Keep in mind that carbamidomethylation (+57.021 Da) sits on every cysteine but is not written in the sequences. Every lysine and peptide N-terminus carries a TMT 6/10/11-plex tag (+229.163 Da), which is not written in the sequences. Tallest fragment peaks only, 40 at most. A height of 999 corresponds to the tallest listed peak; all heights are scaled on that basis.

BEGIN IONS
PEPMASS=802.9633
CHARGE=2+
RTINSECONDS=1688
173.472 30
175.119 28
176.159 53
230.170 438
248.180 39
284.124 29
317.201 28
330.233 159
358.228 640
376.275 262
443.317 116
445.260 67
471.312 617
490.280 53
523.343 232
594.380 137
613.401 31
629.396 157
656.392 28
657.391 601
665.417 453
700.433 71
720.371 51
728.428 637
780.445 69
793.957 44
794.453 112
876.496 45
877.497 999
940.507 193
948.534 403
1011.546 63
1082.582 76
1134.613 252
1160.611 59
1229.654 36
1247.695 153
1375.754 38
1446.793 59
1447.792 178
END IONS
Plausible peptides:
1. QLWAPDAAFK (prob. 0.99)
Chemical formula: C71[13C]8H119N15[15N]2O18; Precursor mass error: -0.5 ppm; Explained intensity: 90%; Bonds covered: 9 of 9; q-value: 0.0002; Precursor neutral mass: 1603.912 Da
Ion assignments: cleaved tag = 230.17, APD internal = 284.12, a1+ = 330.23, b1+ = 358.23, y1+ = 376.28, a2+ = 443.32, b2+ = 471.31, y2+ = 523.34, y3+ = 594.38, a3+ = 629.40, b3+ = 657.39, y4+ = 665.42, a4+ = 700.43, b4+ = 728.43, y5+ = 780.45, parent-H2O++ = 793.96, parent-NH3++ = 794.45, y6+ = 877.50, b6+ = 940.51, y7+ = 948.53, b7+ = 1011.55, b8+ = 1082.58, y8+ = 1134.61, b9+ = 1229.65, y9+ = 1247.70

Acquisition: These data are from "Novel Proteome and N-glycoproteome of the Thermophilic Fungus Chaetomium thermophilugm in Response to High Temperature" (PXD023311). The origin of the sample is Thermochaetoides thermophila. Sample conditions: strain: CGMCC 3.17990; material: mycelium; medium: CCM medium; time: 3 days growth; temperature: 30, 50 and 55 °C mixed in one TMT set; fraction: 15. Cleavage enzyme: trypsin. Instrument: Q Exactive Plus; fragmentation: HCD.